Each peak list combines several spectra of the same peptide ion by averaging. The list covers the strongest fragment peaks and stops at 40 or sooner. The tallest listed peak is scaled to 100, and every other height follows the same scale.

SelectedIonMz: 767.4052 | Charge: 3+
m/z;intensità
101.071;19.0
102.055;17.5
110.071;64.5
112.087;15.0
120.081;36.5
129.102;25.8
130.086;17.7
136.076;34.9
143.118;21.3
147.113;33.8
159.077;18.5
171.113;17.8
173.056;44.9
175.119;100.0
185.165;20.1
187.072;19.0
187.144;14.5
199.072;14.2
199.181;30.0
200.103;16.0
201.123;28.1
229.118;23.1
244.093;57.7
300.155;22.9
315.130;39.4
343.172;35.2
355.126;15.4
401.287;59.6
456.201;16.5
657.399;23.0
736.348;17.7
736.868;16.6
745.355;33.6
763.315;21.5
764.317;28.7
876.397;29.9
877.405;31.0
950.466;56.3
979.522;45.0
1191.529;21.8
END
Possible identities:
1. GERPFVLGPTHEEVITDLIR + a sodium ion in place of a proton (+21.982 Da) (site open) | 90%
Peak labels:
102.06,imm(E)
110.07,imm(H)
112.09,imm(R-17)
120.08,imm(F)
159.08,a2
175.12,y1
187.07,b2
343.17,b3
401.29,y3
736.35,b13(2+)
950.47,b17(2+)
979.52,y17(2+)

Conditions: Organism of origin: Escherichia coli. Fragmented using HCD.